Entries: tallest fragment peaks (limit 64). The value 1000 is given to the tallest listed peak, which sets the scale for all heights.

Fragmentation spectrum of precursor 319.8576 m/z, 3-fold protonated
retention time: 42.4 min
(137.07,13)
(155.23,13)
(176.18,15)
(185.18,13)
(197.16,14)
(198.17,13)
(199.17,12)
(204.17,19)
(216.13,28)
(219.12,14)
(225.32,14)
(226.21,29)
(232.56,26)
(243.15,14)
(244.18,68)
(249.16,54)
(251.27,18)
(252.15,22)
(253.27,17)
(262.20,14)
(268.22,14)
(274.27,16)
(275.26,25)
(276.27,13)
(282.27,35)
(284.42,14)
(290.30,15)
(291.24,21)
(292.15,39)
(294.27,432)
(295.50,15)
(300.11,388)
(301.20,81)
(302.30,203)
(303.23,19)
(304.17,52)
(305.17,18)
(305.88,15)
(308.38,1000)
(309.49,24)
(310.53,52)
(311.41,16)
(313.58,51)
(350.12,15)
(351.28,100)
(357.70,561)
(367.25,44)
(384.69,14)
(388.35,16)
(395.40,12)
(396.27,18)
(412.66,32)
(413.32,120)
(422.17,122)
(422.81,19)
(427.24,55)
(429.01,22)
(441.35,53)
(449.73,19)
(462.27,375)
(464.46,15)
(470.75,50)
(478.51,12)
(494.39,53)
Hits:
* NELHIPVK(+8), 95%
Modifications: a heavy SILAC label on K8 | Molecular formula: C37[13C]6H72N10[15N]2O12 | Calculated monoisotopic mass: 956.5535 Da | Matched intensity: 22% | Backbone bonds with an ion: 4 of 7 | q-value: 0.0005 | From protein: Signal recognition particle receptor FtsY (ftsY, A0A0H3KG31) | Residues: 355-362 | Protein's organism: Staphylococcus aureus | Precursor neutral mass: 956.551 Da | Order not shown by the fragments: L3-H4, P6-K8
Peak identities:
(137.07,13) <n/a>
(155.23,13) <n/a>
(176.18,15) <n/a>
(185.18,13) <n/a>
(197.16,14) <n/a>
(198.17,13) <n/a>
(199.17,12) <n/a>
(204.17,19) <n/a>
(216.13,28) <a2>
(219.12,14) <n/a>
(225.32,14) <n/a>
(226.21,29) <n/a>
(232.56,26) <n/a>
(243.15,14) <n/a>
(244.18,68) <b2>
(249.16,54) <n/a>
(251.27,18) <n/a>
(252.15,22) <n/a>
(253.27,17) <n/a>
(262.20,14) <n/a>
(268.22,14) <n/a>
(274.27,16) <n/a>
(275.26,25) <n/a>
(276.27,13) <n/a>
(282.27,35) <n/a>
(284.42,14) <n/a>
(290.30,15) <n/a>
(291.24,21) <n/a>
(292.15,39) <n/a>
(294.27,432) <n/a>
(295.50,15) <n/a>
(300.11,388) <n/a>
(301.20,81) <n/a>
(302.30,203) <n/a>
(303.23,19) <n/a>
(304.17,52) <n/a>
(305.17,18) <n/a>
(305.88,15) <n/a>
(308.38,1000) <n/a>
(309.49,24) <n/a>
(310.53,52) <n/a>
(311.41,16) <n/a>
(313.58,51) <n/a>
(350.12,15) <n/a>
(351.28,100) <y3>
(357.70,561) <y6++>
(367.25,44) <n/a>
(384.69,14) <n/a>
(388.35,16) <n/a>
(395.40,12) <n/a>
(396.27,18) <n/a>
(412.66,32) <n/a>
(413.32,120) <y7-H2O++>
(422.17,122) <y7++>
(422.81,19) <n/a>
(427.24,55) <n/a>
(429.01,22) <n/a>
(441.35,53) <n/a>
(449.73,19) <n/a>
(462.27,375) <n/a>
(464.46,15) <n/a>
(470.75,50) <n/a>
(478.51,12) <n/a>
(494.39,53) <b4>

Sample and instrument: The sample material stems from Staphylococcus aureus subsp. aureus str. Newman. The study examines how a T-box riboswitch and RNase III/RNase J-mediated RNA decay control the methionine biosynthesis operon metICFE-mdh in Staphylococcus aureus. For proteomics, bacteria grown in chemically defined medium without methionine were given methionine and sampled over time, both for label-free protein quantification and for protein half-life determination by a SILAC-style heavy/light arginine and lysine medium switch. Enzymatic digestion was performed using trypsin. Fragmentation mode: CID. Fragments were measured at unit resolution, so match them within 0.5 m/z.